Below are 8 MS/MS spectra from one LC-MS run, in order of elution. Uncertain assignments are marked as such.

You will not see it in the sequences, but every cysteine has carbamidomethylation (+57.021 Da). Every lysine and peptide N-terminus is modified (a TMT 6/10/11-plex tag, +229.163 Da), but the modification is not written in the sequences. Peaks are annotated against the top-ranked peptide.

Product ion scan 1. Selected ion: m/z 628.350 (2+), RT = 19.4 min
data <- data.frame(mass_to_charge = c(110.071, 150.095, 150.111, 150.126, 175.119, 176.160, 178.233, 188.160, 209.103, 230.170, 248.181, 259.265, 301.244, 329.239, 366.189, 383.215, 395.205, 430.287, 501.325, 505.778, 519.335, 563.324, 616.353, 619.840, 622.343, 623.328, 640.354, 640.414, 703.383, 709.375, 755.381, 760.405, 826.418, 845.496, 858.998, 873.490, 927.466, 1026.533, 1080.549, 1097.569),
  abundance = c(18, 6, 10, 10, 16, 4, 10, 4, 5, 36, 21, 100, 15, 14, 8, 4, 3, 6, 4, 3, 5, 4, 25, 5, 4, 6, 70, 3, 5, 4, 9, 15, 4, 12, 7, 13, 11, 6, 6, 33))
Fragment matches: 175.119: y1+ +R, 383.215: y3+ +HA, 640.354: y6+ +SGI, 755.381: y7+ +D, 826.418: y8+ +A, 927.466: y9+ +T, 329.239: b1+ +V, 430.287: b2+ +T, 501.325: b3+ +A, 616.353: b4+ +D, 703.383: b5+ +S, 760.405: b6+ +G, 873.490: b7+ +I, 505.778: b8++ +H, 366.189: y3-NH3+, 622.343: y6-H2O+, 623.328: y6-NH3+, 301.244: a1+, 845.496: a7+, 619.840: p-NH3++, 209.103: internal HA, 395.205: internal SGIH, 110.071: Imm-H, 230.170: tag ion
Proposed sequence: VTADSGIHAR (99%)
Mods: only the fixed ones
Intensity explained: 57%
Cleavages seen: 9 of 9
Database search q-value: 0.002
Species: Bacillus subtilis
Neutral mass: 1254.685 Da

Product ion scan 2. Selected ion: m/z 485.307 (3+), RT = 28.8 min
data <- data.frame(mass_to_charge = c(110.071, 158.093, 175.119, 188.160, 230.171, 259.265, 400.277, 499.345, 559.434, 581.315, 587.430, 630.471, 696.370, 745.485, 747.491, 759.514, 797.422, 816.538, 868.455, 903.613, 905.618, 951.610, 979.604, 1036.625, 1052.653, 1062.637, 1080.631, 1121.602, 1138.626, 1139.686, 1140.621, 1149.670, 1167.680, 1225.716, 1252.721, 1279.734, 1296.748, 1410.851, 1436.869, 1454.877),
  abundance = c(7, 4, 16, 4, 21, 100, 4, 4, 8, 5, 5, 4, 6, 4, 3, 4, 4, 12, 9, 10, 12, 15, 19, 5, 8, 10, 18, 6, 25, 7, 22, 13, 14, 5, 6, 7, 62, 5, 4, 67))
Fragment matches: no ion series assigned
Proposed sequence: unidentified
Neutral mass: 1452.899 Da

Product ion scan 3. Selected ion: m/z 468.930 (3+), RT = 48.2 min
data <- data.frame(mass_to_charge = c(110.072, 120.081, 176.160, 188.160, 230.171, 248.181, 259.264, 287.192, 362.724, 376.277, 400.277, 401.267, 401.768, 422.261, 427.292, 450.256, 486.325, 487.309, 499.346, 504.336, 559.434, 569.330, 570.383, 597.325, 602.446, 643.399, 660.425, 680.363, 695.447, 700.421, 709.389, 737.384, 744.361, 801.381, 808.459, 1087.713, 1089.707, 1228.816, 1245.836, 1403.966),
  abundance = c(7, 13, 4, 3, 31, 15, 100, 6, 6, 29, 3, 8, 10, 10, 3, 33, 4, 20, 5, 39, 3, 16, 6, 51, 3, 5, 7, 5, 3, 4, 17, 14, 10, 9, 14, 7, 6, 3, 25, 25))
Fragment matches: 376.277: y1+ +K, 504.336: y2+ +Q, 660.425: y4+ +GV, 287.192: b1+ +G, 450.256: b2+ +Y, 597.325: b3+ +F, 744.361: b4+ +M(+15.99), 801.381: b5+ +G, 486.325: y2-H2O+, 487.309: y2-NH3+, 643.399: y4-NH3+, 680.363: b4-CH4SO+, 737.384: b5-CH4SO+, 422.261: a2+, 569.330: a3+, 120.081: Imm-F, 230.171: tag ion
Proposed sequence: GYFM(+15.99)GVQK with an M+1 precursor (99%)
Mods: oxidation on M4
Intensity explained: 52%
Cleavages seen: 7 of 7
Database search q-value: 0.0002
Species: Bacillus subtilis
Neutral mass: 1403.768 Da (M+1 peak)

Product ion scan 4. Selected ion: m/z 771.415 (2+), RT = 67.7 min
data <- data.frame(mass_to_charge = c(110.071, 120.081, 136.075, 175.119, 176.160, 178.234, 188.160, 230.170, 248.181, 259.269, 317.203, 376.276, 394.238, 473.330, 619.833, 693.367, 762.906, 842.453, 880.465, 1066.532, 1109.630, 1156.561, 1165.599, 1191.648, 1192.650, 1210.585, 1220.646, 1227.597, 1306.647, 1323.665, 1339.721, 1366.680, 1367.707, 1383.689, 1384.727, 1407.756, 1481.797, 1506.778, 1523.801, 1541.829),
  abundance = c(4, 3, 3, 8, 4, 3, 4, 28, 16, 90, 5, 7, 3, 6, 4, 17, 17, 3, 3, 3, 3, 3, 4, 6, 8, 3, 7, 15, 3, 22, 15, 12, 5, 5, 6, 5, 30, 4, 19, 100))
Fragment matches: 175.119: y1+ +R, 317.203: b1+ +S, 1220.646: b9+, 1367.707: b10+ +F, 1192.650: a9+, 1339.721: a10+, 762.906: p-NH3++, 1541.829: p+, 120.081: Imm-F, 230.170: tag ion
Proposed sequence: SVGELLQNQFR and a sodium ion in place of a proton (+21.982 Da), position not fixed by the fragments (25%)
Neutral mass: 1540.815 Da

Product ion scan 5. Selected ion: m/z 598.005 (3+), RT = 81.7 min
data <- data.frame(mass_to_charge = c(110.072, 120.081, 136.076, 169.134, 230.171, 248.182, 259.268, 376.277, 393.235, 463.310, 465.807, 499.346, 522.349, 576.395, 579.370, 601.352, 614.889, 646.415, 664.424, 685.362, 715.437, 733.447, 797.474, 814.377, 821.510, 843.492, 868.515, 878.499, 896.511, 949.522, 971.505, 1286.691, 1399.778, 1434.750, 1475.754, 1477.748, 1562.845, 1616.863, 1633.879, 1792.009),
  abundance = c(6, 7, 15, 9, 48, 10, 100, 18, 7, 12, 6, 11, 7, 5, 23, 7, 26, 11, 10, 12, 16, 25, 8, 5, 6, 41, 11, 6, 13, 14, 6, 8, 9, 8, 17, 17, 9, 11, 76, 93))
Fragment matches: 376.277: y1+ +K, 821.510: y5+, 1286.691: y9+, 1399.778: y10+ +L, 393.235: b1+ +Y, 971.505: b6+, 896.511: p++, 1792.009: p+, 120.081: Imm-F, 136.076: Imm-Y, 230.171: tag ion
Proposed sequence: YLSQIDGFQLK, carrying a sodium ion in place of a proton (+21.982 Da) at an undetermined site (40%)
Neutral mass: 1790.993 Da

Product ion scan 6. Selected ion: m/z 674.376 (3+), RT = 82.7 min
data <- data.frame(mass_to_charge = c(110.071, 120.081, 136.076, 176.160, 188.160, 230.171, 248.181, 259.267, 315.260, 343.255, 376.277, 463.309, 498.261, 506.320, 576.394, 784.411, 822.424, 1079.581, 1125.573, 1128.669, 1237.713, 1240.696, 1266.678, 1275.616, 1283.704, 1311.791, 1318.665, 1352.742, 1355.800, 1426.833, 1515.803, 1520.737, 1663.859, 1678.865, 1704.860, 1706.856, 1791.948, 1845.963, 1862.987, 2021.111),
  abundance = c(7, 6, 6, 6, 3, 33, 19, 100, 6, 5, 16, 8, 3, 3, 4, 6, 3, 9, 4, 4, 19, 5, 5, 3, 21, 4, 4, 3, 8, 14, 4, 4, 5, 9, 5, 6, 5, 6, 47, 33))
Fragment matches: no ion series assigned
Proposed sequence: unknown
Neutral mass: 2020.106 Da

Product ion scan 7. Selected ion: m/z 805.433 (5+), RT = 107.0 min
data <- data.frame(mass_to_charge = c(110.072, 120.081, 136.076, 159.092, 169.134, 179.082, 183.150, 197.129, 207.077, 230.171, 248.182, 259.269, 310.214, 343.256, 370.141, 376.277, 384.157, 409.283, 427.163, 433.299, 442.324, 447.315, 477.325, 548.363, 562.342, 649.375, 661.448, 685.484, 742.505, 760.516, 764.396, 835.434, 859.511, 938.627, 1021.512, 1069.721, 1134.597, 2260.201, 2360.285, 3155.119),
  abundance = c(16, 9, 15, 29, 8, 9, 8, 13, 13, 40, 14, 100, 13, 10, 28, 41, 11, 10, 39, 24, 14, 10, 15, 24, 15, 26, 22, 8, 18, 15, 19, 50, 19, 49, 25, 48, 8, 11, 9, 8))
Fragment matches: 376.277: y1+ +K, 447.315: y2+ +A, 562.342: y3+ +D, 2360.285: y17+, 343.256: b1+ +L, 442.324: b2+ +V, 310.214: internal VPL, 384.157: internal VD(+21.98)F, 110.072: Imm-H, 120.081: Imm-F, 136.076: Imm-Y, 159.092: Imm-W, 230.171: tag ion
Proposed sequence: LVPEVM(+15.99)EHALALDVPLKVDFASGPSWYDAK with a sodium ion in place of a proton (+21.982 Da); the site is not settled (40%)
Neutral mass: 4022.129 Da

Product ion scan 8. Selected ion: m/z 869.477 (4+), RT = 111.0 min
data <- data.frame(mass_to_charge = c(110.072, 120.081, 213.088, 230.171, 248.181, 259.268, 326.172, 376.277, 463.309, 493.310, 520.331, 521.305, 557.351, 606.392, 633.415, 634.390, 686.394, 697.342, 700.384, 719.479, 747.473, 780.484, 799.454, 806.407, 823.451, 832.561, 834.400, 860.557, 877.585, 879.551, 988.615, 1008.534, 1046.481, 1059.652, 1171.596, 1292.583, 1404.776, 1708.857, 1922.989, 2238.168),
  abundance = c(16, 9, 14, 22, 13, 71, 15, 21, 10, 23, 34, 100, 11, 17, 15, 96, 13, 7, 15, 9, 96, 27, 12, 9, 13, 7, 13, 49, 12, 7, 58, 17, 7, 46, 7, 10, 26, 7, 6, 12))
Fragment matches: 376.277: y1+ +K, 463.309: y2+ +S, 520.331: y3+ +G, 633.415: y4+ +I, 780.484: y5+ +F, 879.551: y6+ +V, 521.305: b3+ +GPH, 634.390: b4+ +I, 747.473: b5+ +L, 860.557: b6+ +L, 988.615: b7+ +Q, 1059.652: b8+ +A, 1404.776: y11-CH4SO+, 2238.168: y18-CH4SO+, 493.310: a3+, 606.392: a4+, 719.479: a5+, 832.561: a6+, 213.088: internal PD, 326.172: internal LPD, 697.342: internal PDIIEE, 110.072: Imm-H, 120.081: Imm-F, 230.171: tag ion
Proposed sequence: GPHILLQALPDIIEEHPDVMM(+15.99)VFIGSK with an M+1 precursor (50%) or GPHILLQALPDIIEEHPDVM(+15.99)MVFIGSK with an M+1 precursor (40%)
Species: Bacillus subtilis
Neutral mass: 3473.879 Da (M+1 peak)

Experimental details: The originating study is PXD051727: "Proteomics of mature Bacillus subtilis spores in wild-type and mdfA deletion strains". The analysed material came from Bacillus subtilis PY79. The sample: strain: PY79; material: mature spores; extract: high pH reversed-phase peptide fraction; fraction: 6. Protease: trypsin. The peptides were measured on Orbitrap Fusion.